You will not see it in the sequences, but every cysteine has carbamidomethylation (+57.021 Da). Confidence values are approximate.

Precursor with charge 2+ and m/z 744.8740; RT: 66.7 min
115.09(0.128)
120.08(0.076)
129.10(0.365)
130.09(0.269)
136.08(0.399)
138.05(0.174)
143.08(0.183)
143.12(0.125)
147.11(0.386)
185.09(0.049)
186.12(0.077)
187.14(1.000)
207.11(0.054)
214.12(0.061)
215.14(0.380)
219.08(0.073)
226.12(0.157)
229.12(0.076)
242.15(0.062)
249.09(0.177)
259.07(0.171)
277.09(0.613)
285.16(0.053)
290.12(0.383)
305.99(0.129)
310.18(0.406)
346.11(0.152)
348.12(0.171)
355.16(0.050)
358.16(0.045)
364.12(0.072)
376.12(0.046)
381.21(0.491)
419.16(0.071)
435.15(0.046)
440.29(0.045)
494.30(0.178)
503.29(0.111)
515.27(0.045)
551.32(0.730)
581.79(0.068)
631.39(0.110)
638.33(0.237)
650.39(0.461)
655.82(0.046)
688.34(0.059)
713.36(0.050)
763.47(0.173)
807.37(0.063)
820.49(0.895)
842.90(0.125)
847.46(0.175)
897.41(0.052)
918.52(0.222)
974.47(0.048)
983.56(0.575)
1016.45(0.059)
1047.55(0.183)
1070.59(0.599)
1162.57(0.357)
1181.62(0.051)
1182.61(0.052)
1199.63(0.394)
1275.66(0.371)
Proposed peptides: {"AAM(ox)ESYGLVGLAYK": "99%"}
Formula: C67H105N15O21S; Explained intensity: 65%; Bonds covered: 12 of 13; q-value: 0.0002
Explained peaks: 115.09 a2; 129.10 y1-H2O; 130.09 y1-NH3; 136.08 imm Y; 143.08 b2; 147.11 y1; 219.08 AM(ox) internal; 226.12 b3-CH4SO; 242.15 GLA internal; 249.09 M(ox)E-CO internal; 259.07 M(ox)E-H2O internal; 277.09 M(ox)E internal; 290.12 b3; 310.18 y2; 346.11 M(ox)ES-H2O internal; 348.12 AM(ox)E internal; 355.16 b4-CH4SO; 364.12 M(ox)ES internal; 381.21 y3; 419.16 b4; 435.15 AM(ox)ES internal; 494.30 y4; 551.32 y5; 650.39 y6; 763.47 y7; 820.49 y8; 983.56 y9; 1070.59 y10; 1181.62 y11-H2O; 1182.61 y11-NH3; 1199.63 y11
Probably mixed in: TILDEATDKWGIK (2+), giving 215.14 b2; 631.39 y5; 1047.55 y9; 1162.57 y10; 1275.66 y11

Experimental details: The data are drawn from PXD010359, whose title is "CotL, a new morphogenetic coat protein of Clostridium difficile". The sample analysed here came from Clostridioides difficile 630. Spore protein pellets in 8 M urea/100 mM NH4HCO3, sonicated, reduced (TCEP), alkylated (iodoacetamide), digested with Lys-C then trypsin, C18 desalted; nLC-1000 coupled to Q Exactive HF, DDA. enzyme=trypsin. Instrument: Q Exactive HF (fragmentation by HCD).